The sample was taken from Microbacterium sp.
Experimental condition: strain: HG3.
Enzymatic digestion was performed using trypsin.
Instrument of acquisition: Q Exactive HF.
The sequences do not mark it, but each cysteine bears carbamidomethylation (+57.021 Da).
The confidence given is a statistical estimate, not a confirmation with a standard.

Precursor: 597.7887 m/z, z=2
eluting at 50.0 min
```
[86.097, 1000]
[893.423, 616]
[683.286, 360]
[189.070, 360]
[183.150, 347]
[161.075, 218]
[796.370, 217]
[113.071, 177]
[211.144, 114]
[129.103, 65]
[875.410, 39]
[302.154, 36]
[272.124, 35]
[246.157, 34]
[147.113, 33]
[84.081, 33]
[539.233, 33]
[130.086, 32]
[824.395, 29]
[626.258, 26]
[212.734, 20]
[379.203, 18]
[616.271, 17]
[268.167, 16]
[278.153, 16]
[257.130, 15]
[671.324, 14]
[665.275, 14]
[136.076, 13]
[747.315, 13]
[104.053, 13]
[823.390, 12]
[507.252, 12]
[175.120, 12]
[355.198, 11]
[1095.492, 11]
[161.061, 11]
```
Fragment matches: 147.113 -> y1 +K; 278.153 -> y2 +M; 379.203 -> y3 +T; 539.233 -> y4 +C; 626.258 -> y5 +S; 683.286 -> y6 +G; 796.370 -> y7 +L; 893.423 -> y8 +P; 189.070 -> b2 +GM; 302.154 -> b3 +I; 129.103 -> y1-H2O; 130.086 -> y1-NH3; 665.275 -> y6-H2O; 875.410 -> y8-H2O; 161.075 -> a2; 183.150 -> int. IP-CO; 211.144 -> int. IP; 268.167 -> int. PLG; 355.198 -> int. PLGS; 84.081 -> K-NH3 immonium; 86.097 -> L/I immonium; 104.053 -> M immonium
Proposed sequence: GMIPLGSCTMK
Confidence in the match: 99%
Runners-up: none found
Molecular formula: C49H87N13O15S3; Monoisotopic mass: 1193.5607 Da; Explained intensity: 89%; Backbone bonds with an ion: 9 of 10; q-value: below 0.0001; Measured neutral mass: 1193.563 Da